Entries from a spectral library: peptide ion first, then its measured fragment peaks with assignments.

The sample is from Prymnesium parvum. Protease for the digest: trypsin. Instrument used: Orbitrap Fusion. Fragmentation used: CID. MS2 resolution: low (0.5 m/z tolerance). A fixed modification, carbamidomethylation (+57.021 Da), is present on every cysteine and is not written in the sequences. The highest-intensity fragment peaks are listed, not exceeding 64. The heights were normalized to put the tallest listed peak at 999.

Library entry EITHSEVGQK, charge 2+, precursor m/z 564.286
(175.22, 25)
(204.24, 19)
(215.16, 45) a2
(242.09, 29)
(243.12, 23)
(286.17, 25)
(326.14, 26) b3-H2O
(332.22, 32) y3
(362.09, 29)
(362.66, 19)
(392.75, 22)
(418.15, 29)
(431.25, 56) y4
(432.15, 21) y4 isotope
(433.24, 21)
(434.16, 27)
(434.54, 53)
(435.15, 46)
(443.16, 96) y8++
(443.70, 43)
(453.11, 18)
(463.24, 24) b4-H2O
(471.16, 35)
(471.69, 35)
(476.14, 120)
(476.67, 131)
(481.20, 28) b4
(485.16, 20)
(485.67, 28)
(499.54, 34)
(500.30, 296)
(505.21, 25)
(513.20, 24)
(522.18, 21)
(528.33, 30)
(533.22, 19)
(537.24, 22)
(537.86, 23)
(542.28, 27) y5-H2O
(542.74, 26)
(546.26, 253)
(546.79, 233)
(547.36, 100)
(555.27, 999) prec-H2O++
(555.79, 640)
(556.28, 36)
(647.33, 74) y6
(695.29, 27)
(697.27, 25) b6
(723.39, 55)
(724.37, 40)
(778.34, 23) b7-H2O
(784.46, 31) y7
(785.48, 17) y7 isotope
(796.35, 19) b7
(842.34, 35)
(843.36, 19)
(868.26, 26)
(869.38, 46)
(885.37, 29) y8
(885.70, 22)
(886.43, 40)
(981.57, 43)
(982.50, 29)
Probability: 0.99

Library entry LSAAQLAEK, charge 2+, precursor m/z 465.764
(147.12, 45) y1
(155.03, 20)
(173.22, 142) a2
(174.10, 72)
(183.17, 63) b2-H2O
(184.13, 31)
(201.15, 417) b2
(202.18, 109)
(209.12, 24)
(230.15, 17)
(254.14, 130) b3-H2O
(255.13, 79)
(258.18, 35) y2-H2O
(259.09, 12)
(272.32, 19)
(273.19, 15)
(276.17, 76) y2
(277.18, 25)
(315.15, 24)
(343.11, 70) b4
(344.18, 42)
(347.19, 93) y3
(348.17, 57)
(365.77, 21) y7++
(366.22, 22)
(366.61, 15)
(409.64, 25)
(444.53, 15)
(454.17, 29) b5-NH3
(455.22, 16)
(457.36, 667)
(458.21, 33)
(460.33, 59) y4
(461.16, 36)
(461.56, 18)
(567.20, 15)
(568.43, 14)
(572.67, 15)
(584.40, 19) b6
(585.38, 78)
(586.20, 12)
(588.37, 92) y5
(589.39, 120)
(590.41, 35)
(638.53, 13)
(655.41, 21) b7
(656.35, 40)
(657.24, 20)
(659.41, 82) y6
(660.38, 249)
(661.41, 39)
(730.47, 236) y7
(731.46, 999)
(732.41, 266)
(733.10, 20)
(767.34, 19)
(785.45, 81)
(786.23, 18)
(800.33, 26)
(801.59, 15)
(817.51, 45) y8
(818.47, 308)
(819.46, 95)
(828.44, 35)
Probability: 0.99